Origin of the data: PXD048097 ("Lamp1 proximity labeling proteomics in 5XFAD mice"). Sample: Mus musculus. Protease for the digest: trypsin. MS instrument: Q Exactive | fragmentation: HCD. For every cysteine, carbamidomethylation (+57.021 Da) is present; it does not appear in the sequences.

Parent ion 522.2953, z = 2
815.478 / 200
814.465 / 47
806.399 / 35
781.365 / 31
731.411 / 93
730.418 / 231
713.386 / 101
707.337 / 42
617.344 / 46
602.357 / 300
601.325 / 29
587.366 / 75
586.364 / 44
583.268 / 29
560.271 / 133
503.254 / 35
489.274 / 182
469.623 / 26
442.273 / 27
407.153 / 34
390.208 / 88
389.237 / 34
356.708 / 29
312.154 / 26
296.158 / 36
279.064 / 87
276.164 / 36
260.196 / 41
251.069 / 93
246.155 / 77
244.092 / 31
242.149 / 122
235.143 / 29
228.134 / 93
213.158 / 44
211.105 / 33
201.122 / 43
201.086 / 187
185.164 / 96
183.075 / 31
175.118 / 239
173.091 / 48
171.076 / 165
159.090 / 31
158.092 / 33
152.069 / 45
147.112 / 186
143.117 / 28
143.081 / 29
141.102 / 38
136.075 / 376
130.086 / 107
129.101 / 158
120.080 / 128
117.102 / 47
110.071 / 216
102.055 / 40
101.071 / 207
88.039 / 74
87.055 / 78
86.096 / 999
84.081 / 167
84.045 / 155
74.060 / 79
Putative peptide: EAIQLVNTR - 0.99
Precursor error: -1.0 ppm; Bonds covered: 7 of 8; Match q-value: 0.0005; Protein's organism: Mus musculus; Precursor neutral mass: 1042.576 Da; Residues whose order the peaks leave open: E1-A2
Labelled peaks: 175.118: y1, 276.164: y2, 390.208: y3, 489.274: y4, 602.357: y5, 730.418: y6, 201.086: b2, 158.092: y1-NH3, 713.386: y6-NH3, 356.708: y6-H2O++, 183.075: b2-H2O, 296.158: b3-H2O, 102.055: a1, 173.091: a2, 74.060: imm. T, 84.045: imm. E-H2O, 86.096: imm. L/I, 87.055: imm. N, 101.071: imm. Q